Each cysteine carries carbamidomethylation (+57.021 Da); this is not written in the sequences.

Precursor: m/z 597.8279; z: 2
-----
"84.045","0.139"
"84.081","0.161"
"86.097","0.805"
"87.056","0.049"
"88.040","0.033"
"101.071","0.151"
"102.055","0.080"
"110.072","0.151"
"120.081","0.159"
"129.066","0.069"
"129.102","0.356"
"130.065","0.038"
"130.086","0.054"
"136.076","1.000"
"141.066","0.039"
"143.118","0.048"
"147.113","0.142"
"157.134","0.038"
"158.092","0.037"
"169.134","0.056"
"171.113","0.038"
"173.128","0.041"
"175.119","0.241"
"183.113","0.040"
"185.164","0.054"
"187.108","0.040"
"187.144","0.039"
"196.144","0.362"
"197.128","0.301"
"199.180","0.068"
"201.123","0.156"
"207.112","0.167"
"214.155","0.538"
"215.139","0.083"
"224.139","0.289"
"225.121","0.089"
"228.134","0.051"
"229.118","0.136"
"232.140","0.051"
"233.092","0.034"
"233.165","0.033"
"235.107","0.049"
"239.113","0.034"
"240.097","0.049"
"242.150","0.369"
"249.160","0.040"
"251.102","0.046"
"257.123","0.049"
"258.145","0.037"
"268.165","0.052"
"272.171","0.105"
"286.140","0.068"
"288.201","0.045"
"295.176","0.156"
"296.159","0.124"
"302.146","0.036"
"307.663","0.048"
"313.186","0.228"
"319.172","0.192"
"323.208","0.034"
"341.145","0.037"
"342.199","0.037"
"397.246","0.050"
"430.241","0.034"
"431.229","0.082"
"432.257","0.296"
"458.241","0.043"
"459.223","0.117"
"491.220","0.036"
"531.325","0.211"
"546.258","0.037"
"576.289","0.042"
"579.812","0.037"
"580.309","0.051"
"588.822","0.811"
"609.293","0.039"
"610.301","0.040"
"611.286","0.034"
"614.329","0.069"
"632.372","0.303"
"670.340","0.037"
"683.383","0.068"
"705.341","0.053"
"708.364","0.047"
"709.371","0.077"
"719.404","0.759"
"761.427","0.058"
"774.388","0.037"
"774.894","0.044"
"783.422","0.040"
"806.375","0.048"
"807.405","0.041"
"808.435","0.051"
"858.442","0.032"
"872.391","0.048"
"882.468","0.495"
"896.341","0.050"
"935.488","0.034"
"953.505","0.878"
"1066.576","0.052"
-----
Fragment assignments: 175.119 y1 +R, 232.140 y2 +G, 319.172 y3 +S, 432.257 y4 +I, 531.325 y5 +V, 632.372 y6 +T, 719.404 y7 +S, 882.468 y8 +Y, 953.505 y9 +A, 242.150 b2 +QL, 313.186 b3 +A, 158.092 y1-NH3, 302.146 y3-NH3, 935.488 y9-H2O, 224.139 b2-H2O, 225.121 b2-NH3, 295.176 b3-H2O, 296.159 b3-NH3, 458.241 b4-H2O, 459.223 b4-NH3, 546.258 b5-NH3, 101.071 a1, 214.155 a2, 588.822 precursor-H2O(2+), 173.128 internal-TV-CO, 183.113 internal-TV-H2O, 201.123 internal-TV, 207.112 internal-AY-CO, 233.092 internal-YS-H2O, 235.107 internal-AY, 251.102 internal-YS, 258.145 internal-ISG, 84.045 imm. Q-NH3, 86.097 imm. L/I, 136.076 imm. Y
Ranked matches:
- QLAYSTVISGR	99%
Modifications: none
Formula: C52H87N15O17
Calculated monoisotopic mass: 1193.6404 Da
Mass error: +0.7 ppm
Explained intensity: 66%
Bonds covered: 9 of 10
Neutral mass: 1193.641 Da
Stretches of unproven order: Q1-L2

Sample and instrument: In terms of species, the sample is from Nasonia vitripennis. Digested with trypsin. Instrument of acquisition: Q Exactive HF.